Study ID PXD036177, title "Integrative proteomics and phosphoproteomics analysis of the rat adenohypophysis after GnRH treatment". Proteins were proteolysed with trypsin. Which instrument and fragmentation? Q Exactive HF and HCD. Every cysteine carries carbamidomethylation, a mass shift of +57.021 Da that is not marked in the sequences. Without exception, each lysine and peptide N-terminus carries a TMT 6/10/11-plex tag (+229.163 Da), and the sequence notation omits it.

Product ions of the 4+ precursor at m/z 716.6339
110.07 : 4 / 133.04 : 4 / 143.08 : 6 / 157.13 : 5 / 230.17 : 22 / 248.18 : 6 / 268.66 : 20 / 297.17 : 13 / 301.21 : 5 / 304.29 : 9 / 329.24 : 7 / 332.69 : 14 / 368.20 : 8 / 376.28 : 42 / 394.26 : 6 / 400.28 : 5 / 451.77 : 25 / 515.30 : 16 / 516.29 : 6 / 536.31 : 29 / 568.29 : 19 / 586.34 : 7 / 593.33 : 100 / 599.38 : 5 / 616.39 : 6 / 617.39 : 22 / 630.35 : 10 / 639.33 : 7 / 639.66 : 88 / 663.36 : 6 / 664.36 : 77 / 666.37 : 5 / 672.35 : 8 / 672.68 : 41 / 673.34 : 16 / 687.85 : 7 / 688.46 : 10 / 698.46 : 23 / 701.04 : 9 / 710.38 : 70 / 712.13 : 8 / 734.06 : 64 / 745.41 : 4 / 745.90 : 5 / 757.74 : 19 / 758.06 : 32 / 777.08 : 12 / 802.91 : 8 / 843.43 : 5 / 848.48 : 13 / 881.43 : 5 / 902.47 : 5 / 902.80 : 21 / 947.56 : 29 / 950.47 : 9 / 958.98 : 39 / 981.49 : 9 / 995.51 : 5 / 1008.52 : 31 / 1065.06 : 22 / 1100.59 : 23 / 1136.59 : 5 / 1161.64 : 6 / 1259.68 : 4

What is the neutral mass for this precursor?
Subtract 1.00728 from the m/z and multiply the result by 4: 2862.506 Da.

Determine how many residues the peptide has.
Residue count: 20.

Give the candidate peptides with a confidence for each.
AKEDEVEDRGDVDVLAAGCK
Confidence: near certain, 99%
Alternative assignments: n/a

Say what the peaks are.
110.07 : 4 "?" / 133.04 : 4 "immonium C(cam)" / 143.08 : 6 "internal AA" / 157.13 : 5 "?" / 230.17 : 22 "whole tag" / 248.18 : 6 "?" / 268.66 : 20 "y2++" / 297.17 : 13 "y3++" / 301.21 : 5 "b1+" / 304.29 : 9 "?" / 329.24 : 7 "?" / 332.69 : 14 "y4++" / 368.20 : 8 "y5++" / 376.28 : 42 "y1+" / 394.26 : 6 "b3++" / 400.28 : 5 "?" / 451.77 : 25 "b4++" / 515.30 : 16 "?" / 516.29 : 6 "b5++" / 536.31 : 29 "y2+" / 568.29 : 19 "b11+++" / 586.34 : 7 "?" / 593.33 : 100 "y3+" / 599.38 : 5 "?" / 616.39 : 6 "?" / 617.39 : 22 "?" / 630.35 : 10 "b7++" / 639.33 : 7 "?" / 639.66 : 88 "b13+++" / 663.36 : 6 "?" / 664.36 : 77 "y4+" / 666.37 : 5 "?" / 672.35 : 8 "?" / 672.68 : 41 "b14+++" / 673.34 : 16 "?" / 687.85 : 7 "b8++" / 688.46 : 10 "?" / 698.46 : 23 "?" / 701.04 : 9 "?" / 710.38 : 70 "b15+++" / 712.13 : 8 "precursor-H2O++++" / 734.06 : 64 "b16+++" / 745.41 : 4 "y12++" / 745.90 : 5 "?" / 757.74 : 19 "b17+++" / 758.06 : 32 "?" / 777.08 : 12 "?" / 802.91 : 8 "y13++" / 843.43 : 5 "b11-NH3++" / 848.48 : 13 "y6+" / 881.43 : 5 "?" / 902.47 : 5 "?" / 902.80 : 21 "?" / 947.56 : 29 "y7+" / 950.47 : 9 "b13-NH3++" / 958.98 : 39 "b13++" / 981.49 : 9 "y16++" / 995.51 : 5 "?" / 1008.52 : 31 "b14++" / 1065.06 : 22 "b15++" / 1100.59 : 23 "b16++" / 1136.59 : 5 "?" / 1161.64 : 6 "y9+" / 1259.68 : 4 "b7+"